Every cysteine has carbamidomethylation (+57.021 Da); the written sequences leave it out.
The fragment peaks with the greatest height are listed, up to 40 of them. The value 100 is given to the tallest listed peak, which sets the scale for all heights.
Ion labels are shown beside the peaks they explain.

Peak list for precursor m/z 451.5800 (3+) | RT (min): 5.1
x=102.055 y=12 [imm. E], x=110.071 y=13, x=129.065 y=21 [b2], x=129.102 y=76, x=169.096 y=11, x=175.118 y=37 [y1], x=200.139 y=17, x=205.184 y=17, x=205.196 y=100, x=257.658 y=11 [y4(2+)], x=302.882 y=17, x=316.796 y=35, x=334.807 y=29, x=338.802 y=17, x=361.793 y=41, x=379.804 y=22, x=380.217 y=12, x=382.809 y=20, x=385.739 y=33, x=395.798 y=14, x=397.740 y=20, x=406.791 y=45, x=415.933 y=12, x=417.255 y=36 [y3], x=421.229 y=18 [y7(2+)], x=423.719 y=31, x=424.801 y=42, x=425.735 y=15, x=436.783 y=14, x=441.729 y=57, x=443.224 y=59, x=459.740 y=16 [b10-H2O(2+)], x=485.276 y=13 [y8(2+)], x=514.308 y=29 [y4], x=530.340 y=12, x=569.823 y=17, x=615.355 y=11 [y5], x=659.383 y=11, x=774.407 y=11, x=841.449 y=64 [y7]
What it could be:
#1 AGSPAKPETPNKR, near certain, 99%
Modified residues: none
Elemental formula: C57H97N19O19
Mass error: -1.9 ppm
Intensity explained: 25%
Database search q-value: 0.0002
Protein: Unconventional myosin-XVIIIa (Myo18a, A0A4Y5WWJ7)
Organism: Mus musculus
Neutral mass: 1351.718 Da

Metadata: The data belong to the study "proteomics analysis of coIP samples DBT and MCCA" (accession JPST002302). Species of origin: Mus musculus. Sample details: genotype: wild type; treatment: anti-MCCA antibody pull-down. The proteins were cleaved with trypsin. The peptide ions were fragmented by HCD; the mass spectrometer was Q Exactive.